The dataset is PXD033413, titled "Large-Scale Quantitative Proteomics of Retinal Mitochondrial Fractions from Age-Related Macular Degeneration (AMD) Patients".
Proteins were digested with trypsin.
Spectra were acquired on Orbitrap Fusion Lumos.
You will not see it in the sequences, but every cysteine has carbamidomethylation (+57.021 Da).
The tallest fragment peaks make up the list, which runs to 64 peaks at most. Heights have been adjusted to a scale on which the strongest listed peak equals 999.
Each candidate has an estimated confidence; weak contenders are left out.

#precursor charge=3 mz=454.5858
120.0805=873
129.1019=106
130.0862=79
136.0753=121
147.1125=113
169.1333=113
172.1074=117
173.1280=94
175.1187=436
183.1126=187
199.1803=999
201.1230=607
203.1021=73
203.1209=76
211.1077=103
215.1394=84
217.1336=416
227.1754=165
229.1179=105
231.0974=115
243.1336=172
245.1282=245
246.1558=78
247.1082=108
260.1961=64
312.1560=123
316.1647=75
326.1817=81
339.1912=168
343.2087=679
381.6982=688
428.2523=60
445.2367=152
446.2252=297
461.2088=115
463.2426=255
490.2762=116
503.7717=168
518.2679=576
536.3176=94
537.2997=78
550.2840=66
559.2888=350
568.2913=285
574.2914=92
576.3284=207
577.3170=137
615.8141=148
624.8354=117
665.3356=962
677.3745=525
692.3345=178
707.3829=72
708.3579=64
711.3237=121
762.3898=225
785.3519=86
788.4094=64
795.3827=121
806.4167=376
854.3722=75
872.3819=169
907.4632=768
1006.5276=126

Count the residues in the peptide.
11 residues long.

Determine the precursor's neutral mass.
From (m/z − 1.00728) × 3 we get 1360.736 Da.

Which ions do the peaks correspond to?
175.12: y1+, 199.18: a2+, 227.18: b2+, 339.19: y5++, 445.24: y7-H2O++, 463.24: y3+, 503.77: y8++, 559.29: y9-H2O++, 568.29: y9++, 576.33: y4+, 624.84: y10++, 677.37: y5+, 788.41: y6-H2O+, 806.42: y6+, 907.46: y7+, 1006.53: y8+

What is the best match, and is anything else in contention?
LIEVTETICKR (99%)

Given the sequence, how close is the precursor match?
The computed m/z is 454.5868; the error is therefore -2.1 ppm.